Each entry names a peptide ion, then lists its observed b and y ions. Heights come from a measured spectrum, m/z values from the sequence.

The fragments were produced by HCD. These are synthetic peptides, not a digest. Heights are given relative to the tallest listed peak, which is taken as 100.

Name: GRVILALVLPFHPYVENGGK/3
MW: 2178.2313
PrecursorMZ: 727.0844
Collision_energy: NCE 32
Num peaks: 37
147.1128 8 y1
204.1343 5 y2
214.1299 2 b2
261.1557 7 y3
305.7054 1 b6++
362.2474 10 b7++
375.1987 12 y4
411.7816 13 b8++
432.2165 8 y8++
468.3237 5 b9++
500.7460 18 y9++
504.2412 7 y5
516.8500 1 b10++
539.3664 1 b5
603.3097 8 y6
610.4035 19 b6
622.8066 30 y11++
658.9137 8 b12++
679.3486 7 y12++
723.4875 48 b7
766.3730 8 y7
785.4248 1 y14++
788.9717 3 b14++
822.5560 56 b8
838.5060 4 b15++
863.4258 100 y8
903.0273 5 b16++
935.6401 57 b9
960.0487 2 b17++
988.5594 2 b18++
1000.4847 10 y9
1017.0702 4 b19++
1147.5531 7 y10
1179.7612 27 b11
1244.6058 30 y11
1316.8202 6 b12
1357.6899 2 y12

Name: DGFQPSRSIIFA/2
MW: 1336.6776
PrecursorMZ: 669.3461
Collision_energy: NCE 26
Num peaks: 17
237.1234 64 y2
320.1241 18 b3
350.2074 4 y3
438.2039 4 b8++
445.7584 2 y8++
448.1827 9 b4
494.7460 11 b9++
551.2880 12 b10++
624.8222 4 b11++
788.3686 3 b7
793.4567 2 y7
875.4006 8 b8
890.5094 98 y8
988.4847 51 b9
1018.5680 9 y9
1101.5687 100 b10
1248.6372 1 b11

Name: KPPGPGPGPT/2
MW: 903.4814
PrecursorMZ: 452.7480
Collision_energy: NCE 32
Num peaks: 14
217.1183 69 y2
226.1550 31 b2
274.1397 8 y3
344.6925 8 b8++
371.1925 27 y4
380.2292 10 b4
428.2140 7 y5
525.2667 16 y6
534.3035 33 b6
582.2882 17 y7
631.3562 8 b7
679.3409 42 y8
688.3777 100 b8
776.3937 14 y9

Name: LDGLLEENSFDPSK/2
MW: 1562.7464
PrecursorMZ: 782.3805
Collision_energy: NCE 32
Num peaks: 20
147.1128 7 y1
229.1183 22 b2
234.1448 10 y2
286.1397 100 b3
331.1976 85 y3
399.2238 26 b4
446.2245 17 y4
512.3079 2 b5
583.2722 1 y10++
593.2930 7 y5
641.3505 2 b6
680.3250 11 y6
770.3931 1 b7
794.3679 17 y7
923.4105 25 y8
1052.4531 45 y9
1165.5371 41 y10
1278.6212 2 y11
1335.6427 7 y12
1450.6697 3 y13

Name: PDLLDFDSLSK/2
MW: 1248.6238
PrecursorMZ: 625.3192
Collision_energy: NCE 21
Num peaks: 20
147.1128 9 y1
213.0870 93 b2
234.1448 18 y2
326.1711 94 b3
347.2289 3 y3
434.2609 23 y4
439.2551 48 b4
519.2793 4 y9++
549.2878 16 y5
554.2820 38 b5
696.3563 45 y6
701.3505 5 b6
811.3832 100 y7
816.3774 13 b7
903.4094 2 b8
924.4673 62 y8
1016.4935 3 b9
1037.5514 52 y9
1103.5255 3 b10
1152.5782 27 y10

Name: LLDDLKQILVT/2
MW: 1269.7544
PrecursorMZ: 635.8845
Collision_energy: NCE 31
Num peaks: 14
120.0655 16 y1
219.1339 38 y2
227.1754 27 b2
342.2024 9 b3
413.7371 10 b7++
457.2293 17 b4
570.3134 9 b5
698.4083 15 b6
701.4556 11 y6
826.4669 71 b7
939.5510 100 b8
1044.5935 8 y9
1052.6350 56 b9
1151.7035 7 b10

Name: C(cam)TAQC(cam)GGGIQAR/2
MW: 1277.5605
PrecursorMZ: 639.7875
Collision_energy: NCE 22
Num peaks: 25
175.1190 13 y1
246.1561 23 y2
262.0856 53 b2
333.1227 40 b3
374.2146 38 y3
409.7005 2 y8++
461.1813 51 b4
473.7298 11 y9++
487.2987 8 y4
509.2484 24 y10++
544.3202 14 y5
559.7722 8 y11++
601.3416 19 y6
621.2119 26 b5
658.3631 81 y7
678.2334 7 b6
735.2549 8 b7
792.2763 5 b8
818.3937 100 y8
905.3604 16 b9
946.4523 55 y9
1017.4894 61 y10
1033.4189 10 b10
1104.4561 8 b11
1118.5371 2 y11

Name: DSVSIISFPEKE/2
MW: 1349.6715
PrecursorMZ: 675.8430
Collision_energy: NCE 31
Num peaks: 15
148.0604 10 y1
203.0663 18 b2
276.1554 22 y2
302.1347 15 b3
389.1667 19 b4
405.1980 4 y3
502.2508 100 y4
615.3348 2 b6
649.3192 30 y5
702.3668 3 b7
736.3512 47 y6
849.4352 65 y7
962.5193 21 y8
1049.5514 56 y9
1148.6198 4 y10

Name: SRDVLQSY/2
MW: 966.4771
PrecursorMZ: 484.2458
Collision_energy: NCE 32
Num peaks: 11
182.0812 91 y1
244.1404 3 b2
269.1132 59 y2
286.1635 3 b5++
350.1928 2 b6++
359.1674 20 b3
393.7089 2 b7++
458.2358 54 b4
571.3198 100 b5
699.3784 96 b6
786.4105 27 b7

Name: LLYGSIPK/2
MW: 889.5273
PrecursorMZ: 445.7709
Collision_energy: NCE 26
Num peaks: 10
147.1128 1 y1
227.1754 23 b2
244.1656 35 y2
332.6869 4 y6++
357.2496 1 y3
389.2289 2 y7++
444.2816 2 y4
501.3031 15 y5
664.3665 100 y6
777.4505 17 y7